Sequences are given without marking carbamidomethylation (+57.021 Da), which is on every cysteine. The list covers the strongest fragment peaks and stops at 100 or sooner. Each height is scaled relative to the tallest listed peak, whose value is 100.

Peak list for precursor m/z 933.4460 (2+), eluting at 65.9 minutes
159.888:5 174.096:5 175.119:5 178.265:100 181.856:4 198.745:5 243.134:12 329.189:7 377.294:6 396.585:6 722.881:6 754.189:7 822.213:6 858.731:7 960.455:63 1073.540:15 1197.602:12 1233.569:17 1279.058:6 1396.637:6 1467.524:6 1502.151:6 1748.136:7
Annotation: 960.455 [y9]; 1233.569 [y11]; 1073.540 [y10]; 243.134 [b2]; 1396.637 [y12]; 175.119 [y1]
Hits:
* LELNYCIPMGVQTGDR: 90%
PTMs: only the fixed ones
Cleavages seen: 6 of 15
From protein: Sorting and assembly machinery component 50 homolog (SAMM50, A0A096NKJ2)
Measured neutral mass: 1864.877 Da
Order taken from the database: L1-E2, L3-N4, P8-D15

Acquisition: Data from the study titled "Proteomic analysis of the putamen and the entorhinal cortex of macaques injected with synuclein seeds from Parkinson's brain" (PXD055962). Conditions of this sample: organism: Papio (baboon). Digested with trypsin. Peptides were fragmented with HCD and the spectra were recorded on Orbitrap Fusion Lumos.